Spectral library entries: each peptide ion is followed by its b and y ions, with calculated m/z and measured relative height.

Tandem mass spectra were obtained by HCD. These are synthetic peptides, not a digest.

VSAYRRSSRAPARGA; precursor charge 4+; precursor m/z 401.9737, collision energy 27
502.606(100) [y(14) 3+] 473.596(33) [y(13) 3+] 471.267(18) [y(5)] 355.197(17) [b(9) 3+] 378.876(8) [b(10) 3+] 187.108(8) [b(2)] 542.305(8) [y(6)] 393.222(6) [y(8) 2+]
367.209(5) [b(6) 2+] 436.738(5) [y(9) 2+] 236.137(5) [y(5) 2+]

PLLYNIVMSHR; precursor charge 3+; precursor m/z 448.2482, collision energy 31
530.250(100) [y(4)] 629.319(44) [y(5)] 601.334(33) [b(5)] 399.210(28) [y(3)] 714.419(18) [b(6)] 175.119(14) [y(1)] 211.144(13) [b(2)] 324.228(12) [b(3)]
487.292(9) [b(4)] 856.446(7) [y(7)] 742.403(5) [y(6)] 265.629(5) [y(4) 2+] 312.178(4) [y(2)] 1019.509(3) [y(8)] 315.163(3) [y(5) 2+] 510.258(2) [y(8) 2+]
566.800(2) [y(9) 2+] 200.109(1) [y(3) 2+] 623.342(1) [y(10) 2+] 156.593(1) [y(2) 2+] 428.727(1) [y(7) 2+]

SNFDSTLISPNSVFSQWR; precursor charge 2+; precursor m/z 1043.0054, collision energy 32
1207.585(100) [y(10)] 1120.553(53) [y(9)] 1320.670(43) [y(11)] 202.082(16) [b(2)] 1433.754(14) [y(12)] 464.178(12) [b(4)] 723.357(10) [y(5)] 175.119(8) [y(1)]
576.289(7) [y(4)] 1534.801(6) [y(13)] 1621.833(5) [y(14)] 765.341(5) [b(7)] 361.198(5) [y(2)] 349.151(4) [b(3)] 909.458(4) [y(7)] 822.426(4) [y(6)]
489.257(3) [y(3)] 652.257(3) [b(6)] 551.210(3) [b(5)] 878.425(2) [b(8)] 1736.860(2) [y(15)] 1023.501(2) [y(8)] 965.457(1) [b(9)]

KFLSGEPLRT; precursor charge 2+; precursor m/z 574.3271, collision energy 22
1019.552(100) [y(9)] 872.484(93) [y(8)] 872.488(93) [b(8)] 759.400(71) [y(7)] 759.404(71) [b(7)] 276.167(45) [y(2)] 276.171(45) [b(2)] 486.303(39) [y(4)]
672.367(32) [y(6)] 389.251(30) [y(3)] 389.255(30) [b(3)] 514.798(30) [b(9) 2+] 662.351(25) [b(6)] 476.287(12) [b(4)] 510.280(11) [y(9) 2+] 615.346(7) [y(5)]
533.308(5) [b(5)] 120.066(3) [y(1)] 436.745(2) [y(8) 2+] 436.747(2) [b(8) 2+]

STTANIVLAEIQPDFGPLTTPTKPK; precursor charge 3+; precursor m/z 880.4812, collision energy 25
1026.572(100) [y(19) 2+] 977.038(58) [y(18) 2+] 920.496(50) [y(17) 2+] 588.299(31) [b(6)] 1398.763(31) [y(13)] 1140.136(30) [y(21) 2+] 699.885(29) [y(13) 2+] 884.978(24) [y(16) 2+]
1083.115(21) [y(20) 2+] 1226.178(15) [y(23) 2+] 820.456(15) [y(15) 2+] 475.215(14) [b(5)] 1175.654(13) [y(22) 2+] 189.087(11) [b(2)] 763.914(10) [y(14) 2+] 687.367(9) [b(7)]
361.172(8) [b(4)] 244.166(8) [y(2)] 1039.615(7) [y(10)] 982.593(7) [y(9)] 1000.531(7) [b(10)] 800.451(6) [b(8)] 290.135(6) [b(3)] 651.359(5) [y(12) 2+]
1186.683(5) [y(11)] 671.409(4) [y(6)] 1526.821(3) [y(14)] 593.845(3) [y(11) 2+] 520.311(3) [y(10) 2+] 491.800(2) [y(9) 2+] 772.456(2) [y(7)] 1113.615(2) [b(11)]
147.113(2) [y(1)]

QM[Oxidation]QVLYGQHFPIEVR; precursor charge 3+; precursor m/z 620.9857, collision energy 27
679.864(100) [y(11) 2+] 613.367(79) [y(5)] 623.322(77) [y(10) 2+] 541.791(38) [y(9) 2+] 793.428(36) [y(13) 2+] 729.399(35) [y(12) 2+] 760.435(24) [y(6)] 449.251(20) [y(7) 2+]
276.101(13) [b(2)] 897.494(10) [y(7)] 551.261(9) [b(9) 2+] 274.187(6) [y(2)] 175.119(6) [y(1)] 624.795(6) [b(10) 2+] 866.946(3) [y(14) 2+] 1082.574(3) [y(9)]
1025.553(3) [y(8)] 403.230(2) [y(3)]

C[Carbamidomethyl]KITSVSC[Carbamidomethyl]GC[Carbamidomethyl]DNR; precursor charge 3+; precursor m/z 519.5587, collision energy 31
621.241(100) [y(5)] 868.304(52) [y(7)] 781.272(43) [y(6)] 289.162(29) [y(2)] 590.297(28) [b(5)] 689.365(23) [b(6)] 564.219(22) [y(4)] 391.139(20) [y(6) 2+]
404.189(17) [y(3)] 434.655(10) [y(7) 2+] 776.397(7) [b(7)] 175.119(7) [y(1)] 402.217(7) [b(3)] 388.702(6) [b(7) 2+] 503.265(5) [b(4)] 289.133(4) [b(2)]
282.613(4) [y(4) 2+] 311.124(3) [y(5) 2+] 345.186(2) [b(6) 2+] 468.717(1) [b(8) 2+] 993.449(1) [b(9)]